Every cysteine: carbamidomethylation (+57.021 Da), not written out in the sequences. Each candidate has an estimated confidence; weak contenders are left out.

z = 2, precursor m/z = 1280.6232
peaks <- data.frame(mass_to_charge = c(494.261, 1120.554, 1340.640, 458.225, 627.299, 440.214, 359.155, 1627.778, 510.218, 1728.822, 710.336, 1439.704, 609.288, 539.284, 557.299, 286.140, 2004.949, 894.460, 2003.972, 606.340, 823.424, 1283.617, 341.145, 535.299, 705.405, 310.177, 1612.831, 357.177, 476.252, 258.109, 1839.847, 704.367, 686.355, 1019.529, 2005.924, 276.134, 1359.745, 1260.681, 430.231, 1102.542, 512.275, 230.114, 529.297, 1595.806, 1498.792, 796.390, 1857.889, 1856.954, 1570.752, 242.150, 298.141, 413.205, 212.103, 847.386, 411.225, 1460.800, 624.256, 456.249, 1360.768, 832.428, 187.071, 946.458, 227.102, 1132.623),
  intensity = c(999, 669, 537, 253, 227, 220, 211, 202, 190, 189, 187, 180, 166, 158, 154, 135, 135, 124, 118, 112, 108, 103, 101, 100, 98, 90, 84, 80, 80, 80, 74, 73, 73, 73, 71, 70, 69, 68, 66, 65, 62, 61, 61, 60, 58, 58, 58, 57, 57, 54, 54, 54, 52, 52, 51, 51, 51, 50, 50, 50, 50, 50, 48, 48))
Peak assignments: 187.071 -> internal-GE, 212.103 -> b3-H2O+, 227.102 -> internal-PE, 230.114 -> b3+, 258.109 -> internal-AGE, 276.134 -> internal-FQ, 286.140 -> internal-GEV, 298.141 -> internal-PEA, 310.177 -> y2+, 341.145 -> b4-H2O+, 357.177 -> internal-AGEV, 359.155 -> b4+, 411.225 -> internal-PEAL, 430.231 -> a5+, 440.214 -> b5-H2O+, 458.225 -> b5+, 476.252 -> y4-H2O+, 494.261 -> y4+, 512.275 -> internal-PEALT, 529.297 -> a6+, 539.284 -> b6-H2O+, 557.299 -> b6+, 609.288 -> y5+, 627.299 -> internal-PEALTD, 686.355 -> b7-H2O+, 704.367 -> b7+, 710.336 -> y6+, 823.424 -> y7+, 832.428 -> b8+, 894.460 -> y8+, 1102.542 -> y10-H2O+, 1120.554 -> y10+, 1283.617 -> y11+, 1340.640 -> y12+, 1439.704 -> y13+, 1570.752 -> y14+, 1627.778 -> y15+, 1728.822 -> y16+, 1839.847 -> y17-NH3+, 2003.972 -> y18+
ID: TAGEVVFQTGMVGYPEALTDPSYK
Confidence: 0.99
Modified residues: none | Calculated mass: 2559.2203 Da | Intensity explained: 78% | Observed mass: 2559.232 Da | Specificity: one end was not made by the enzyme | Residues the ladder does not order: T1-G3, P15-E16, P21-S22, Y23-K24

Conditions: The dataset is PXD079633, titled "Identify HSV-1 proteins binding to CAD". Sample organism: Homo sapiens. The sample: strain: HEK293T; material: cell lysate; genotype: overexpression of Flag-tagged CAD; treatment: HSV-1 infection. The peptides result from digestion with trypsin. The instrument in this experiment was Q Exactive; ions were fragmented by HCD.